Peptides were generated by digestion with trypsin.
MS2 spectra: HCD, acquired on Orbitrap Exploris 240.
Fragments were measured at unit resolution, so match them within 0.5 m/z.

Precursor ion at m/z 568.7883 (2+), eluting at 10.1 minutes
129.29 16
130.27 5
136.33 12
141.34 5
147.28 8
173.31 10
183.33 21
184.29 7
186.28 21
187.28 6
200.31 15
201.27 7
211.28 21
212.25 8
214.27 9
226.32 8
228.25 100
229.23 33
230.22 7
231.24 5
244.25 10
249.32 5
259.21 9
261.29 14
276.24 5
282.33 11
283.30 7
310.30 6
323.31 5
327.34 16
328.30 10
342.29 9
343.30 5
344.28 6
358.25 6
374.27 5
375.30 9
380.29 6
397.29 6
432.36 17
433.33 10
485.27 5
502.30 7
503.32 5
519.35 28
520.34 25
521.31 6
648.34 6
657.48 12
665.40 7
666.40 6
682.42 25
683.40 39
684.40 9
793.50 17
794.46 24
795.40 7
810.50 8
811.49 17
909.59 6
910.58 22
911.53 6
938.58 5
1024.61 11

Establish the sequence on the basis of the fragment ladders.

Precursor m/z 568.7883, charge 2+, neutral mass 1135.562 Da.

For the y series, read from the C-terminus and start from water plus a proton (19.018):
y1 147.28: +128.26 = K/Q
y2 261.29: +114.01 = N
y3 375.30: +114.01 = N
y4 432.36: +57.06 = G
y5 519.35: +86.99 = S
y6 682.42: +163.07 = Y
y7 810.50: +128.08 = K/Q
y8 909.59: +99.09 = V
The gap from the last y ion to the whole peptide (MH+) is 226.98, which corresponds to a mass that would fit A + R, or K/Q + V, or L/I + N

Take a proton (1.007) as the start and read the b series from the N-terminus:
b2 228.25: +227.24 = a mass that would fit A + R, or K/Q + V, or L/I + N
b3 327.34: +99.09 = V

So far the sequence reads <gap 227.24>V(K/Q)YSGNN(K/Q), with masses in place of the unread parts.

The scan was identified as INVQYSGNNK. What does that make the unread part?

Gap 227.24 -> IN (227.127)
Calculated mass 1135.562 Da; observed 1135.562 Da.

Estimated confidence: 99%
Annotation: 147.28 -> y1; 261.29 -> y2; 375.30 -> y3; 432.36 -> y4; 519.35 -> y5; 682.42 -> y6; 810.50 -> y7; 909.59 -> y8; 228.25 -> b2; 327.34 -> b3; 129.29 -> y1-H2O; 244.25 -> y2-NH3; 358.25 -> y3-NH3; 502.30 -> y5-NH3; 665.40 -> y6-NH3; 793.50 -> y7-NH3; 211.28 -> b2-NH3; 310.30 -> b3-NH3; 200.31 -> a2; 136.33 -> Y immonium